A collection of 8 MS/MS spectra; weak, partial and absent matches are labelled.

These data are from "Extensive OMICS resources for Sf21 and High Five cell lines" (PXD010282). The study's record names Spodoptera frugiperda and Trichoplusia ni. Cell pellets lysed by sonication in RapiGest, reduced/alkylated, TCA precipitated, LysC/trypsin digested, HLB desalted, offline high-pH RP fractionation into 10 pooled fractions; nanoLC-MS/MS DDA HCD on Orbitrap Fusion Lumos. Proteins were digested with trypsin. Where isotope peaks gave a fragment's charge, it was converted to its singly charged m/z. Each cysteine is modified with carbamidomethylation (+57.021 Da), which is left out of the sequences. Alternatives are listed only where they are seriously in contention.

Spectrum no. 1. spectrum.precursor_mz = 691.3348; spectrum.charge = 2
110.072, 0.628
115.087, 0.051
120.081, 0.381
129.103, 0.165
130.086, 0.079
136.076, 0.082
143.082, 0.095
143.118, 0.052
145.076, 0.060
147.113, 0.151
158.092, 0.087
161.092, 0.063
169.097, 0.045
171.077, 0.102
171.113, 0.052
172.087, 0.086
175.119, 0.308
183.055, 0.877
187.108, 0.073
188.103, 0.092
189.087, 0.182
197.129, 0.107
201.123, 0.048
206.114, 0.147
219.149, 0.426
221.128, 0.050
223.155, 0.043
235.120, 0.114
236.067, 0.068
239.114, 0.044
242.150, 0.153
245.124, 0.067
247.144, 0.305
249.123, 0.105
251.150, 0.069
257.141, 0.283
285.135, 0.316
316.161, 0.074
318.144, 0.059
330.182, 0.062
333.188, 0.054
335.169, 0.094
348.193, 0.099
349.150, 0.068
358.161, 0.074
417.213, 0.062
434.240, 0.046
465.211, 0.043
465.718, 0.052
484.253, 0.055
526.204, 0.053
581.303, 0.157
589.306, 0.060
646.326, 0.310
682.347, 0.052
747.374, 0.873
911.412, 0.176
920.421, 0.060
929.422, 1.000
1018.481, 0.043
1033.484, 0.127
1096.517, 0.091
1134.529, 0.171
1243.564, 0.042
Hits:
#1 HFSTFEEDQLK at M+1 (30%)
#2 something unlisted (70%)
Assigned peaks:
147.113 y1
1096.517 y9
1243.564 y10
285.135 b2
129.103 y1-H2O
130.086 y1-NH3
257.141 a2
110.072 Imm-H
120.081 Imm-F

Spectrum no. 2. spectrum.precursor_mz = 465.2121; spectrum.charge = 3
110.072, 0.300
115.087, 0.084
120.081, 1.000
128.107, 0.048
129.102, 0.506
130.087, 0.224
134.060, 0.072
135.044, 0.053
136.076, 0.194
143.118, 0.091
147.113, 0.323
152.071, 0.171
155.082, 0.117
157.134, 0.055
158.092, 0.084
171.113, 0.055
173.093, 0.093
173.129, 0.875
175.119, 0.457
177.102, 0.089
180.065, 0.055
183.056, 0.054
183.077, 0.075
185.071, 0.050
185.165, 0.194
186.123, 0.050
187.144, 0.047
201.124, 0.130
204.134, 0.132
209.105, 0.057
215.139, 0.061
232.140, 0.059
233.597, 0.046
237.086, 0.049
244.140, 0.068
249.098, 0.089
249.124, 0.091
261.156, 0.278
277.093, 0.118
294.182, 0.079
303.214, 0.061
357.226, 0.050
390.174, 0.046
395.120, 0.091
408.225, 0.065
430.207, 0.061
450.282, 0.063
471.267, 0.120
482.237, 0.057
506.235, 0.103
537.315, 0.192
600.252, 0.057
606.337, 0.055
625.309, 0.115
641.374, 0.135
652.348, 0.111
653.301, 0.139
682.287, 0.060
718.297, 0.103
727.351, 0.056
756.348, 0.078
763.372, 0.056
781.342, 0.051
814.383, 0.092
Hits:
#1 SLEAD[Dehydrated]DEDSFKR (25%)
#2 SLEADD[Dehydrated]EDSFKR (25%)
#3 SLEADDE[Dehydrated]DSFKR (20%)
#4 SLE[Dehydrated]ADDEDSFKR (10%)
#5 something unlisted (20%)
Positional isomers that this scan does not fully resolve.
Assigned peaks for the leading candidate:
175.119 y1
303.214 y2
450.282 y3
537.315 y4
652.348 y5
201.124 b2
158.092 y1-NH3
763.372 y6-H2O
173.129 a2
120.081 Imm-F

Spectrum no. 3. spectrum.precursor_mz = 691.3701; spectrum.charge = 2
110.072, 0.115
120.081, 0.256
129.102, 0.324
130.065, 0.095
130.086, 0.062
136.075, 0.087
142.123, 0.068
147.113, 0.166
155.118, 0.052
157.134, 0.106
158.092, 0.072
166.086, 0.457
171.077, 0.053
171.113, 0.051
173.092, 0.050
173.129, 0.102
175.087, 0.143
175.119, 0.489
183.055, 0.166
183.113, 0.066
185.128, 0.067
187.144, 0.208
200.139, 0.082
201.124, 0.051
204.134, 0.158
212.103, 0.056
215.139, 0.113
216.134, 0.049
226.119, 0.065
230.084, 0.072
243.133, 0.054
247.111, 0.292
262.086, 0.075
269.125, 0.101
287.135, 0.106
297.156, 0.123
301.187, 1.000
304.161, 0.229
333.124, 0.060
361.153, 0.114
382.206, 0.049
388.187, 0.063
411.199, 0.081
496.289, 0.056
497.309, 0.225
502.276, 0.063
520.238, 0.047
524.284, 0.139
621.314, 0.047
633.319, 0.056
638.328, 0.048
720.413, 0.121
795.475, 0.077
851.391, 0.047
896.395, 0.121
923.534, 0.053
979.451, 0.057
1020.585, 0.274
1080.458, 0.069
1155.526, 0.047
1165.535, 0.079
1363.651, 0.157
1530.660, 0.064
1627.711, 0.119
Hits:
#1 VM[Oxidation]NPGAGGALPVPGK at M+1 (99%)
Assigned peaks:
147.113 y1
204.134 y2
301.187 y3
497.309 y5
795.475 y9
923.534 y11
1020.585 y12
247.111 b2
361.153 b3
129.102 y1-H2O
130.086 y1-NH3
183.113 b2-CH4SO
297.156 b3-CH4SO
226.119 int. PGA
269.125 int. NPG
411.199 int. PGAGGA

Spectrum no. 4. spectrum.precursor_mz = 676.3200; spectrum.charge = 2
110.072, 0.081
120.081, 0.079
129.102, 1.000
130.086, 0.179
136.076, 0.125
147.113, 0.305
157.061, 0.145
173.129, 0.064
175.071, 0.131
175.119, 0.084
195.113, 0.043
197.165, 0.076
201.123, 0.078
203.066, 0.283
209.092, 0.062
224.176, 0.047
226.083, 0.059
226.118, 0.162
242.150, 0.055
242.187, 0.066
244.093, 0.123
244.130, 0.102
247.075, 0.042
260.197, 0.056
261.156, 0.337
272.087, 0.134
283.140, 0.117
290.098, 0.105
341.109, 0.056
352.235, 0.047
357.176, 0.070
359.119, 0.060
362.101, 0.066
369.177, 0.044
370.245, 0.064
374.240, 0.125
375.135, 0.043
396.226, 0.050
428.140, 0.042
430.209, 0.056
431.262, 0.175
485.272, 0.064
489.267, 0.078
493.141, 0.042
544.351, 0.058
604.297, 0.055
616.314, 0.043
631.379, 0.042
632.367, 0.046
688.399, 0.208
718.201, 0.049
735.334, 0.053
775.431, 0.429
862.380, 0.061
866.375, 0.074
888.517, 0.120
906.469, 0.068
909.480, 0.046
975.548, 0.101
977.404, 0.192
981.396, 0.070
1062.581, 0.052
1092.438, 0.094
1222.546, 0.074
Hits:
#1 KLQDMMDDINK at M+1 (90%)
Assigned peaks:
147.113 y1
261.156 y2
374.240 y3
489.267 y4
604.297 y5
735.334 y6
866.375 y7
981.396 y8
1222.546 y10
242.187 b2
370.245 b3
485.272 b4
616.314 b5
862.380 b7
977.404 b8
129.102 y1-H2O
130.086 y1-NH3
244.130 y2-NH3
1092.438 y9-NH3
224.176 b2-H2O
352.235 b3-H2O
357.176 int. LQD
362.101 int. MDD
375.135 int. QDM
493.141 int. DMMD

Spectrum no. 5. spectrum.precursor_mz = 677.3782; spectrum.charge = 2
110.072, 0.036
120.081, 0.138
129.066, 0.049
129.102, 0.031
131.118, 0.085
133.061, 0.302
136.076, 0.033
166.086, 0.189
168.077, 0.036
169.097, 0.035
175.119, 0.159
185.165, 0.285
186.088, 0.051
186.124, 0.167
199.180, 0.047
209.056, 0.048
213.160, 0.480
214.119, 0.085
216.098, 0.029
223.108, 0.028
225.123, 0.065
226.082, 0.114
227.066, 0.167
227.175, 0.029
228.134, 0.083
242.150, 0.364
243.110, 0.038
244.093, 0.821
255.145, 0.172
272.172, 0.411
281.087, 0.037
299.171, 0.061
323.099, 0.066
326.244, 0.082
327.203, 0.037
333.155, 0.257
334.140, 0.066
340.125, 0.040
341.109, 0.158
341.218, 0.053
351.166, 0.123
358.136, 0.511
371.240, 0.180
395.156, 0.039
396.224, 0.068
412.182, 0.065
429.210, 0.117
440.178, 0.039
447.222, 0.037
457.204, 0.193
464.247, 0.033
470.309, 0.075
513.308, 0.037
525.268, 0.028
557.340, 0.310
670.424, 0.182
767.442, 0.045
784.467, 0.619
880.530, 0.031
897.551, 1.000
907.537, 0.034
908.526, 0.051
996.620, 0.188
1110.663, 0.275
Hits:
#1 DQNVINLSVVPR (99%)
Error: +0.5 ppm
Assigned peaks:
175.119 y1
272.172 y2
371.240 y3
470.309 y4
557.340 y5
670.424 y6
784.467 y7
897.551 y8
996.620 y9
1110.663 y10
244.093 b2
358.136 b3
457.204 b4
255.145 y2-NH3
327.203 y6-NH3^2
767.442 y7-NH3
880.530 y8-NH3
226.082 b2-H2O
227.066 b2-NH3
340.125 b3-H2O
341.109 b3-NH3
440.178 b4-NH3
216.098 a2
429.210 a4
185.165 int. VI-CO
186.124 int. NV-CO
213.160 int. VI
214.119 int. NV
228.134 int. IN
243.110 int. QN
341.218 int. INL

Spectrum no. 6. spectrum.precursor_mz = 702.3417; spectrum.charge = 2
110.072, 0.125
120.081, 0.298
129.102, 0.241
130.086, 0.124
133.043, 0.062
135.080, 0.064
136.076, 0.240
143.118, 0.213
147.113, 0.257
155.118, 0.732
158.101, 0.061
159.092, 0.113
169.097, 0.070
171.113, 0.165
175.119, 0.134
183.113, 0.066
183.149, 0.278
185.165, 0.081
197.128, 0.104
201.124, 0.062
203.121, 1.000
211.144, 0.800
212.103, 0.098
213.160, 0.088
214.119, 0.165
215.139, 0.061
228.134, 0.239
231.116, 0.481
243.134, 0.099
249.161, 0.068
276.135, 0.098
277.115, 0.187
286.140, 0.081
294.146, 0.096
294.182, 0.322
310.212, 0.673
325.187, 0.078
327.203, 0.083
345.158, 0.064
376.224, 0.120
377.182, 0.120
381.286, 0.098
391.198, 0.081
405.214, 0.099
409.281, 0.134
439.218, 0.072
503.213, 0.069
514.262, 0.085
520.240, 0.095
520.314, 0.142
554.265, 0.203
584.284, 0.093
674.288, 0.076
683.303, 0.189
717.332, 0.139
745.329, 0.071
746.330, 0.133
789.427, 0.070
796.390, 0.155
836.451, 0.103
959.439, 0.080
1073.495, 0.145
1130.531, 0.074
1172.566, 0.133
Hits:
#1 VMVNYLEMEFK at M+1 (99%)
Assigned peaks:
147.113 y1
294.182 y2
554.265 y4
683.303 y5
796.390 y6
1073.495 y8
1172.566 y9
231.116 b2
129.102 y1-H2O
130.086 y1-NH3
405.214 y3-H2O
203.121 a2
345.158 int. MVN
377.182 int. VNY
391.198 int. NYL
503.213 int. LEME
520.240 int. NYLE
120.081 Imm-F
136.076 Imm-Y

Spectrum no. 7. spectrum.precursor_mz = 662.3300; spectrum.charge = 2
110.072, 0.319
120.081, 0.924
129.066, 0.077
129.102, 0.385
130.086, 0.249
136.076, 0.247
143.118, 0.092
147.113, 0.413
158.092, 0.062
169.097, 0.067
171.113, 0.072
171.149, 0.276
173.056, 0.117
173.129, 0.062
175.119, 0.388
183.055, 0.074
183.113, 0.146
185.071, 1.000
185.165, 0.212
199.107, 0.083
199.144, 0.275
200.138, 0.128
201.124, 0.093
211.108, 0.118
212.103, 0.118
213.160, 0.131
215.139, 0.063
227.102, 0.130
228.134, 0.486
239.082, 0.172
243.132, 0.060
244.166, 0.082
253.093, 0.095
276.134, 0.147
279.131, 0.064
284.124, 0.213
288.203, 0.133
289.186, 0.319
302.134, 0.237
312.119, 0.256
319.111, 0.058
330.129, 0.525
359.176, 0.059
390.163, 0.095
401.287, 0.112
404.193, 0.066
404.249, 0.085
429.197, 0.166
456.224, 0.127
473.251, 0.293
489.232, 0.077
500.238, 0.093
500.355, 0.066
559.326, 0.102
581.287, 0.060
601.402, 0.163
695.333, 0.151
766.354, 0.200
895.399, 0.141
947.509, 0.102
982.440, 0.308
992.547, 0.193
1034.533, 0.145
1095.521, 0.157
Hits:
#1 LNLSEANMFQR at M+1 (99%)
Assigned peaks:
175.119 y1
581.287 y4
695.333 y5
895.399 y7
982.440 y8
1095.521 y9
228.134 b2
158.092 y1-NH3
211.108 b2-NH3
200.138 a2
120.081 Imm-F

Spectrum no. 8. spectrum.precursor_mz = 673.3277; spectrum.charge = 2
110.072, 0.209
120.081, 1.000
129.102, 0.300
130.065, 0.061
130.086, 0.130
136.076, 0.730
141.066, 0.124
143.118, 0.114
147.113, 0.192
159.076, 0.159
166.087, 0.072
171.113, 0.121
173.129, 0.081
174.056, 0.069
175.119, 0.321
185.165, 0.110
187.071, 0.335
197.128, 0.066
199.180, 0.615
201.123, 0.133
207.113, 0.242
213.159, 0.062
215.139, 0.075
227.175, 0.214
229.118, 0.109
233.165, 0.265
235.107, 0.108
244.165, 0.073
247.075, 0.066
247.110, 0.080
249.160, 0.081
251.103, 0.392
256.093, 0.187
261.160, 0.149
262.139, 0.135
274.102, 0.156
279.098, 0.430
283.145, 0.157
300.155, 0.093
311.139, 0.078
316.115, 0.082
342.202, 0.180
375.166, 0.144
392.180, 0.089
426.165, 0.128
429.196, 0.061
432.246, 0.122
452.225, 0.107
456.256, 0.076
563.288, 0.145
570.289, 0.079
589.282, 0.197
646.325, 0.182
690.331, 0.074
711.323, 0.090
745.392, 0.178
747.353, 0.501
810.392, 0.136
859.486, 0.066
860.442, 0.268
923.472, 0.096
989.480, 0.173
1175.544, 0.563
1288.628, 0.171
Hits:
#1 ADSFLVM[Oxidation]MGLDK at M+3 (85%)
#2 something unlisted (15%)
Assigned peaks:
147.113 y1
262.139 y2
432.246 y4
563.288 y5
187.071 b2
274.102 b3
129.102 y1-H2O
130.086 y1-NH3
646.325 y6-CH4SO
745.392 y7-CH4SO
256.093 b3-H2O
159.076 a2
120.081 Imm-F